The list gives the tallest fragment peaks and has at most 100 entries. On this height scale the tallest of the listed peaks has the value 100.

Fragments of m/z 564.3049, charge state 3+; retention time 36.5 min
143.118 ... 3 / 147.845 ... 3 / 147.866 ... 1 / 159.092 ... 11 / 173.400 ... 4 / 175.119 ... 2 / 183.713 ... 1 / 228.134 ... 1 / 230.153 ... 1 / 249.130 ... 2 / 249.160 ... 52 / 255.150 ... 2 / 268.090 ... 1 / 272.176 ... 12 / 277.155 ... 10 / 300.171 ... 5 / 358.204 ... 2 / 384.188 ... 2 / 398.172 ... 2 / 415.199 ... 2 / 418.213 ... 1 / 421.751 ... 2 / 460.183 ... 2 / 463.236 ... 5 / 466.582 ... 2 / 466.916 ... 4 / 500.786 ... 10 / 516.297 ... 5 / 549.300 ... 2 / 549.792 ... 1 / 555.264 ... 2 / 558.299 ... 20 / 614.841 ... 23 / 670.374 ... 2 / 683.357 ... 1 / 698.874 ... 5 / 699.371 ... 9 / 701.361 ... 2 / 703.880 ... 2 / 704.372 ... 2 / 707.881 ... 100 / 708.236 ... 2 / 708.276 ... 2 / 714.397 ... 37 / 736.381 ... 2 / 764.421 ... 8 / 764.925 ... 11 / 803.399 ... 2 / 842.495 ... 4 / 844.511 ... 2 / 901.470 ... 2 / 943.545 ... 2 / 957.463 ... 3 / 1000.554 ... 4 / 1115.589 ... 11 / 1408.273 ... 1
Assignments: 175.119 is y1 +R, 516.297 is y4 +PLM, 714.397 is y6 +PT, 842.495 is y7 +K, 421.751 is y7^2, 943.545 is y8 +T, 500.786 is y9^2 +G, 1115.589 is y10 +D, 558.299 is y10^2, 614.841 is y11^2 +I, 707.881 is y12^2 +W, 764.421 is y13^2 +I, 277.155 is b2 +YI, 463.236 is b3 +W, 300.171 is y5-H2O^2, 698.874 is y12-H2O^2, 699.371 is y12-NH3^2, 249.160 is a2, 415.199 is internal WID, 159.092 is Imm-W, 764.925 is y13^2 M+1
Proposed sequence: YIWIDGTKPTPLMR (very strong, 99%)
Mods: none | Formula: C79H123N19O20S | Theoretical neutral mass: 1689.8912 Da | Mass error: +1.0 ppm | Precursor neutral mass: 1689.893 Da | Specificity: one end was not made by the enzyme | Residues the ladder does not order: P9-T10, P11-M13

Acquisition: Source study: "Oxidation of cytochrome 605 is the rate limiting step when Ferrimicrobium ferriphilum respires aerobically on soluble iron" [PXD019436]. Source organism: Ferrimicrobium acidiphilum DSM 19497. Digest: trypsin. Measured on Orbitrap Fusion (HCD).